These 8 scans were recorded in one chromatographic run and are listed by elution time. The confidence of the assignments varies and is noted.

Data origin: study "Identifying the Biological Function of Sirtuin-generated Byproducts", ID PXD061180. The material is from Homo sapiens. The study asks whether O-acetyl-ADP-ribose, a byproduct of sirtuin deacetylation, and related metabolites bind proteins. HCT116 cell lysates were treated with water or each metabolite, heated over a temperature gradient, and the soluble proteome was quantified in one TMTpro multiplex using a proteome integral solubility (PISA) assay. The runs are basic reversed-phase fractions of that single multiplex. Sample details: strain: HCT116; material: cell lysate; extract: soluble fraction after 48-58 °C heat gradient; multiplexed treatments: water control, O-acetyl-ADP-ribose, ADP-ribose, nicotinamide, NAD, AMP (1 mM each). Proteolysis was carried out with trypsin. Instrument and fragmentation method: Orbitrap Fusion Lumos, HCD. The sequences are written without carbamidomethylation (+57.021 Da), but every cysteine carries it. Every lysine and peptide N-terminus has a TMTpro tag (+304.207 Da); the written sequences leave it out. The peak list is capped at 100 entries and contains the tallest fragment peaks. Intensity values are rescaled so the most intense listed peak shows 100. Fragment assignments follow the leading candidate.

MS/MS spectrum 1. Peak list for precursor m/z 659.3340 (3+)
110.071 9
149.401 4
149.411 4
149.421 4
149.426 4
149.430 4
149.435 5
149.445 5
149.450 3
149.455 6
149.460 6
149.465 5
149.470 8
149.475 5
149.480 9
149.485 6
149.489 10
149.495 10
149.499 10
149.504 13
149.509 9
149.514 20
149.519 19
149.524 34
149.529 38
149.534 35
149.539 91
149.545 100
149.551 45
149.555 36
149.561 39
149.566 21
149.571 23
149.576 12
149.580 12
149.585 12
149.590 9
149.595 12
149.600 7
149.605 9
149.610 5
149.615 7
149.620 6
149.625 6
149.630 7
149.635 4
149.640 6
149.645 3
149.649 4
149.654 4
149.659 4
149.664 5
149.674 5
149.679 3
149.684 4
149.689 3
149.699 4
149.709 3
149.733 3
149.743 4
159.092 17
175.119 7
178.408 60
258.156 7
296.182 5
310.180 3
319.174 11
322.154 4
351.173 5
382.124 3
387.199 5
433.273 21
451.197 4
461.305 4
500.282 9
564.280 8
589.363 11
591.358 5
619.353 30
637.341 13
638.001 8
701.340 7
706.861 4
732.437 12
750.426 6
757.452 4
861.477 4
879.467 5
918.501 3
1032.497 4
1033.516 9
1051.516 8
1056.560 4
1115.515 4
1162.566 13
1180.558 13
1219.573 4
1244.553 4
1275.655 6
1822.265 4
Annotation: y1 = 175.119, y2 = 322.154, y3 = 451.197, y4 = 564.280, y5 = 701.340, y5(2+) = 351.173, y9 = 1115.515, y10 = 1244.553, b1 = 433.273, b2 = 619.353, b3 = 732.437, b4 = 861.477, b5 = 918.501, b7 = 1162.566, b8 = 1275.655, b9(2+) = 706.861, y2-64 = 258.156, y3-64 = 387.199, y4-64 = 500.282, y5-64 = 637.341, y5-64(2+) = 319.174, y6-64 = 750.426, y7-64 = 879.467, y9-64 = 1051.516, y10-64 = 1180.558, a2 = 591.358, parent-64(3+) = 638.001, imm. H = 110.071, imm. W = 159.092
Proposed sequence: QWIEGDELHLEM(+15.99)R, probability 99%
Cleavages seen: 11 of 12
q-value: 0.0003
Precursor neutral mass: 1974.980 Da

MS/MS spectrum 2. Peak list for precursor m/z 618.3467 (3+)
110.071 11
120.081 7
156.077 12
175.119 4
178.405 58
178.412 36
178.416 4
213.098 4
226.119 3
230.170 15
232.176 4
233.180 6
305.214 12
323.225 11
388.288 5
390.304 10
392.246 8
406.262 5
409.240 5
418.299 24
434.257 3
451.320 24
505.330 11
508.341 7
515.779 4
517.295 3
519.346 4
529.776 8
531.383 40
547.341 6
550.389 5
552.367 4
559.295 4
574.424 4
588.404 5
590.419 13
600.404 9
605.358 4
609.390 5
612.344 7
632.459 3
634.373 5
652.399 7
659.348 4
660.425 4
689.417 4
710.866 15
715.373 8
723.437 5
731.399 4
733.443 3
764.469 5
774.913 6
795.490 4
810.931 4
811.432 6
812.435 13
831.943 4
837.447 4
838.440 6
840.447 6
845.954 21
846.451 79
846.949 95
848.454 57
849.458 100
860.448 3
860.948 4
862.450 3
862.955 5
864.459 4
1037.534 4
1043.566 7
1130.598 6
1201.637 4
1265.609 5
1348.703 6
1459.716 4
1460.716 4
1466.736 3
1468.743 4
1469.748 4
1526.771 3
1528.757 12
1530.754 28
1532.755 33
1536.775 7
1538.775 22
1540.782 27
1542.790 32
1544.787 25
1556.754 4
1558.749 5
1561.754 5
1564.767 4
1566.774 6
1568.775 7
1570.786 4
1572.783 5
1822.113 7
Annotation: y1 = 451.320, y2 = 508.341, y3 = 609.390, y5 = 795.490, y7 = 1043.566, y8 = 1130.598, y9 = 1201.637, y10 = 1348.703, y11(2+) = 731.399, b1 = 392.246, b2 = 505.330, b3 = 652.399, b4 = 723.437, parent-18(3+) = 612.344, imm. F = 120.081, cleaved tag = 305.214
Proposed sequence: SIFASPESVTGK plus a sodium ion in place of a proton (+21.982 Da), site not determined, probability 40%
Precursor neutral mass: 1852.018 Da

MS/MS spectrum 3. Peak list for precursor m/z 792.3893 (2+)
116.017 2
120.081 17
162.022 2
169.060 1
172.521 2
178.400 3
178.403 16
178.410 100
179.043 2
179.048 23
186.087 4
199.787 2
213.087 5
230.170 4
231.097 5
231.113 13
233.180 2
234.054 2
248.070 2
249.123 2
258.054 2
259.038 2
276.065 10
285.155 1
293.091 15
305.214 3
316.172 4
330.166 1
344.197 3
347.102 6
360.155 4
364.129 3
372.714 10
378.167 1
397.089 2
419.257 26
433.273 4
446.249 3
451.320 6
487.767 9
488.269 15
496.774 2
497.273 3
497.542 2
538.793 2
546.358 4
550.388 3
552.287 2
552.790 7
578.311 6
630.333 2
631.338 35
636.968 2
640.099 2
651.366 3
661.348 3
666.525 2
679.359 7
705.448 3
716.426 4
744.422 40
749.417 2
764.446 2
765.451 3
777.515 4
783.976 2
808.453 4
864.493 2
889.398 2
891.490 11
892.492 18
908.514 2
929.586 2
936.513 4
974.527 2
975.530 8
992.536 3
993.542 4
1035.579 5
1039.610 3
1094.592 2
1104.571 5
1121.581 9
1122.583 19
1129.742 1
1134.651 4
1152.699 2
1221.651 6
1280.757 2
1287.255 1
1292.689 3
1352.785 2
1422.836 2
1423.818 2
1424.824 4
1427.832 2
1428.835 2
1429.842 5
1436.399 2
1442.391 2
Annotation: y1 = 179.048, y2 = 293.091, y3 = 364.129, b1 = 419.257, b3 = 631.338, b4 = 744.422, b5 = 891.490, b6 = 992.536, b7 = 1121.581, y2-17 = 276.065, y3-17 = 347.102, b6-18 = 974.527, a4 = 716.426, internal VAN = 285.155, internal TEV = 330.166, internal FTE-18 = 360.155, internal FTE = 378.167, imm. F = 120.081, cleaved tag = 305.214
Proposed sequence: NPDIFTEVANC, probability 99%
Cleavages seen: 9 of 10
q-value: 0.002
Precursor neutral mass: 1582.764 Da

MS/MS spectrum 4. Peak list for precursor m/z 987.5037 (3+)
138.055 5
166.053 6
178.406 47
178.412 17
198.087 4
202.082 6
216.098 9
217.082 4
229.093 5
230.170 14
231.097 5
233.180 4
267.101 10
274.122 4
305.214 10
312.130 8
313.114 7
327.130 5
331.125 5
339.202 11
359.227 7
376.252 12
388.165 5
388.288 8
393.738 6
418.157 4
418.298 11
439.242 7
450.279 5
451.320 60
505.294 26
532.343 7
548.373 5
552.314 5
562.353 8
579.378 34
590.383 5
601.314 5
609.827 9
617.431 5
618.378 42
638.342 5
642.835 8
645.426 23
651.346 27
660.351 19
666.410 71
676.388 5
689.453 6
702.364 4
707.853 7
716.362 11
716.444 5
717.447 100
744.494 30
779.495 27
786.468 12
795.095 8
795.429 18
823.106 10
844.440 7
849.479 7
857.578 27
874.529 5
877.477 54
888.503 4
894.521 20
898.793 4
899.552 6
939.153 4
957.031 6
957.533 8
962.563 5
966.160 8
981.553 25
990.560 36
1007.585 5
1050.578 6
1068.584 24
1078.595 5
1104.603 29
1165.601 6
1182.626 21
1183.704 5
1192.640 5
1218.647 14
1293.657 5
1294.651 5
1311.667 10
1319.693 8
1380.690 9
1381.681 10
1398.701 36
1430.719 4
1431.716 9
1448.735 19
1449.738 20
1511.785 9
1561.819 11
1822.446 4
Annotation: y1 = 451.320, y2 = 579.378, y3 = 666.410, y4 = 779.495, y5 = 894.521, y6 = 981.553, y7 = 1068.584, y8 = 1182.626, y9 = 1311.667, y10 = 1398.701, y11 = 1511.785, b1 = 376.252, b2 = 505.294, b3 = 618.378, b4 = 717.447, b5 = 877.477, b6 = 990.560, b7 = 1104.603, b8 = 1218.647, b9 = 1319.693, b10 = 1448.735, b11 = 1561.819, y2-17 = 562.353, y7-18 = 1050.578, y8-17 = 1165.601, y9-18 = 1293.657, y9-17 = 1294.651, y10-18 = 1380.690, y10-17 = 1381.681, b10-18 = 1430.719, b10-17 = 1431.716, a3 = 590.383, a4 = 689.453, a5 = 849.479, a6 = 962.563, internal NT-18 = 198.087, internal NS = 202.082, internal NT = 216.098, internal SE = 217.082, internal NN = 229.093, internal TE = 231.097, internal CL = 274.122, internal SEN-18 = 313.114, internal SEN = 331.125, internal CLN = 388.165, internal SENS = 418.157, cleaved tag = 305.214, b10+i = 1449.738
Proposed sequence: AELVCLNNTEISENSSDLSQK with an M+1 precursor, probability 90%
Cleavages seen: 20 of 20
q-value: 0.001
Precursor neutral mass: 2959.489 Da (M+1 peak)

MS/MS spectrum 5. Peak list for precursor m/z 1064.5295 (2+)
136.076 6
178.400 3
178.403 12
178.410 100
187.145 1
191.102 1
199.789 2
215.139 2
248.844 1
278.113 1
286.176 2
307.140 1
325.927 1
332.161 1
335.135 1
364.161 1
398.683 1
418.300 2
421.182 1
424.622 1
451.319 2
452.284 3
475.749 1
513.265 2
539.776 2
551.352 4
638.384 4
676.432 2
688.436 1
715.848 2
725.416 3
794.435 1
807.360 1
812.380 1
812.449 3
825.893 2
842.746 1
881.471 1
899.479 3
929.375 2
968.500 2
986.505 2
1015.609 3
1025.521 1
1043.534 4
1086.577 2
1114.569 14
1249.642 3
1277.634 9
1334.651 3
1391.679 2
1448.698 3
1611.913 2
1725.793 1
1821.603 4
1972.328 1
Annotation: y2 = 191.102, b1 = 452.284, b2 = 551.352, b3 = 638.384, b4 = 725.416, b5 = 812.449, b6 = 899.479, b7 = 986.505, b8 = 1043.534, b9 = 1114.569, b10 = 1277.634, b11 = 1334.651, b12 = 1391.679, b13 = 1448.698, b16 = 1725.793, y3-18 = 286.176, b5-18 = 794.435, b6-18 = 881.471, b7-18 = 968.500, b8-18 = 1025.521, a9 = 1086.577, a10 = 1249.642, internal YGG = 278.113, internal YGGG = 335.135, imm. Y = 136.076
Proposed sequence: FVSSSSSGAYGGGYGGVLTA, probability 99%
Cleavages seen: 15 of 19
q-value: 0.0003
Precursor neutral mass: 2127.044 Da

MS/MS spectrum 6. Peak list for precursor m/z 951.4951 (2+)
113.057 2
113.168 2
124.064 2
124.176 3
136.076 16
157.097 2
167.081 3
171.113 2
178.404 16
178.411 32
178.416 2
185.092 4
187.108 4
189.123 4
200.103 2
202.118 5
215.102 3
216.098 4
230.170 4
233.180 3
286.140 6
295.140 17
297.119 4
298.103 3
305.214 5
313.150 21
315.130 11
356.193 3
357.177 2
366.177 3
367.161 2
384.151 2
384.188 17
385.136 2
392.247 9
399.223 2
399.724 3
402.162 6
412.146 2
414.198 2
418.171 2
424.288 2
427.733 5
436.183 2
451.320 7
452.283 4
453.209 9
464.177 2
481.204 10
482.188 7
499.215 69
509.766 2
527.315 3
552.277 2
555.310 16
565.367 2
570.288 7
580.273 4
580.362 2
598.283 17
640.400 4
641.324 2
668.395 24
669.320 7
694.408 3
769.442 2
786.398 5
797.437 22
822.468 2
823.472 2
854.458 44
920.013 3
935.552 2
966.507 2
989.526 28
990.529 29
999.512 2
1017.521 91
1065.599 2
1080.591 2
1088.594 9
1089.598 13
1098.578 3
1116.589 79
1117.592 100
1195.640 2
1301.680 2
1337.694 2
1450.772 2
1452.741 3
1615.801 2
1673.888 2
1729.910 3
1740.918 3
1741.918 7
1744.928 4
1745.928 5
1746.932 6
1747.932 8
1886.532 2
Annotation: y2 = 189.123, y8 = 786.398, b1 = 392.247, b2 = 555.310, b3 = 668.395, b4 = 797.437, b5 = 854.458, b6 = 1017.521, b7 = 1116.589, y2-18 = 171.113, b6-18 = 999.512, b7-18 = 1098.578, b8-18 = 1195.640, a2 = 527.315, a3 = 640.400, a4 = 769.442, a6 = 989.526, a7 = 1088.594, internal ADV = 286.140, internal PSQ-18 = 295.140, internal PSQ = 313.150, internal QAD = 315.130, internal ADVA = 357.177, internal PSQA = 384.188, internal SQAD = 402.162, internal QADV = 414.198, internal PSQAD = 499.215, internal PSQADV = 598.283, imm. Y = 136.076, cleaved tag = 305.214, a6+i = 990.529, b7+i = 1117.592
Proposed sequence: SYIEGYVPSQADVAV, probability 99%
Cleavages seen: 8 of 14
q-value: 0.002
Precursor neutral mass: 1900.976 Da

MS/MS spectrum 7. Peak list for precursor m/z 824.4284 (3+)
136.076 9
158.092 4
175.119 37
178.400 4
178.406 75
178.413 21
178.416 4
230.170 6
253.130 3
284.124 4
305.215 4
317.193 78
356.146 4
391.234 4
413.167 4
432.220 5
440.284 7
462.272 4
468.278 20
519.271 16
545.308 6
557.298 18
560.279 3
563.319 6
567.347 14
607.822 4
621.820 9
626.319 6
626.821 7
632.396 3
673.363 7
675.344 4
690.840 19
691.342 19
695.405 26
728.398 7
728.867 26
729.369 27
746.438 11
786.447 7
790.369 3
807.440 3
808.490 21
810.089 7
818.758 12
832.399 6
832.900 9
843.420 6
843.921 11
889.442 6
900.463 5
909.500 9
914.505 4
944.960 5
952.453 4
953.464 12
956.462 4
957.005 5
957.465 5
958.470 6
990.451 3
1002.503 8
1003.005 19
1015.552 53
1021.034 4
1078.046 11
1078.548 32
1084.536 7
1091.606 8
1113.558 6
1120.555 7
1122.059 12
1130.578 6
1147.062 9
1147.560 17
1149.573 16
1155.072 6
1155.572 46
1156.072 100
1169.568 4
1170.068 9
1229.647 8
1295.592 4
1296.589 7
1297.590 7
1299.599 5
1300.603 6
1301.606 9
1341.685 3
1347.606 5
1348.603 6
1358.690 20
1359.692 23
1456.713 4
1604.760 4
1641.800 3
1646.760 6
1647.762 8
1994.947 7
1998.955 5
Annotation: y1 = 175.119, y3 = 317.193, y4 = 432.220, y5 = 560.279, y6 = 673.363, y7 = 786.447, y8 = 914.505, y9 = 1015.552, y10 = 1130.578, y11 = 1229.647, y12(2+) = 690.840, y15(2+) = 832.399, y18(2+) = 1002.503, b1 = 468.278, b2 = 567.347, b3 = 695.405, b4 = 808.490, b7 = 1091.606, b10 = 1456.713, y1-17 = 158.092, y10-17 = 1113.558, y15-17 = 1646.760, a1 = 440.284, parent-17(3+) = 818.758, internal PAD = 284.124, imm. Y = 136.076, cleaved tag = 305.215, y12(2+)+i = 691.342, y15(2+)+i = 832.900, y15-17+i = 1647.762
Proposed sequence: YVQLPADEVDTQLLQDAAR with a sodium ion in place of a proton (+21.982 Da) (unlocalised), probability 90%
Precursor neutral mass: 2470.263 Da

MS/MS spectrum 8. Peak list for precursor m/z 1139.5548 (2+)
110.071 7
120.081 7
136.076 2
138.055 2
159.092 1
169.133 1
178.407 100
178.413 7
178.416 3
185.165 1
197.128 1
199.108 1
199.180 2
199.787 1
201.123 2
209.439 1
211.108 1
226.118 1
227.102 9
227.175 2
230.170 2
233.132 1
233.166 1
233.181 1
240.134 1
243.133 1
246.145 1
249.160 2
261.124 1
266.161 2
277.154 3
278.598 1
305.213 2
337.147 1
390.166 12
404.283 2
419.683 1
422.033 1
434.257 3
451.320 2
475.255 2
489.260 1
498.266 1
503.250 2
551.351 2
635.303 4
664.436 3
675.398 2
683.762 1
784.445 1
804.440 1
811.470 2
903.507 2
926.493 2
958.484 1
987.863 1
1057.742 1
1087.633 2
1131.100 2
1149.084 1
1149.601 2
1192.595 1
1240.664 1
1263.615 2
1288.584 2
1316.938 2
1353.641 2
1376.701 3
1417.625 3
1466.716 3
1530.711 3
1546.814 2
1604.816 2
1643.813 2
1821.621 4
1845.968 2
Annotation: y2 = 246.145, y5 = 635.303, b1 = 404.283, b2 = 551.351, b3 = 664.436, b4 = 811.470, b5 = 926.493, b8 = 1288.584, b9 = 1417.625, b10 = 1530.711, b11 = 1643.813, b10-64 = 1466.716, imm. F = 120.081, imm. Y = 136.076, cleaved tag = 305.213
Proposed sequence: VFIM(+15.99)DSCDELIPEYLN, probability 80%
Precursor neutral mass: 2277.095 Da